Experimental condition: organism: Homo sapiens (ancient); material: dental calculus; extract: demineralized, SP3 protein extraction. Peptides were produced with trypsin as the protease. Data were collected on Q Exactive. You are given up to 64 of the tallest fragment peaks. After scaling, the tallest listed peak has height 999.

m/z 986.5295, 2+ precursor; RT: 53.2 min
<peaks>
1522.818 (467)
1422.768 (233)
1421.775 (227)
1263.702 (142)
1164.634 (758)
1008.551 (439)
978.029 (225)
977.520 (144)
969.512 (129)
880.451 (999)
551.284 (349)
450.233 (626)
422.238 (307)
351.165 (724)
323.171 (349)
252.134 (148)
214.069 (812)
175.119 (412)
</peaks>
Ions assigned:
175.119: y1 +R
880.451: y8
1008.551: y9 +K
1164.634: y11 +GV
1263.702: y12 +V
1421.775: y14 +GT
1522.818: y15 +T
351.165: b4
450.233: b5 +V
551.284: b6 +T
252.134: a3
323.171: a4
422.238: a5
977.520: p-H2O 2+
978.029: p-H2O 2+ 13C
1422.768: y14 13C
Peptide matches:
- (-17.03)-QPAAVTGTVGVKPTYGTVSR, probability 90%
Chemical formula: C87H142N24O28 | Theoretical neutral mass: 1971.0425 Da | Precursor mass error: +1.0 ppm | Matched intensity: 87% | Backbone bonds with an ion: 8 of 19 | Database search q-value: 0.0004 | Observed mass: 1971.044 Da | Order not shown by the fragments: Q1-A4, G7-T8, G10-V11, P13-S19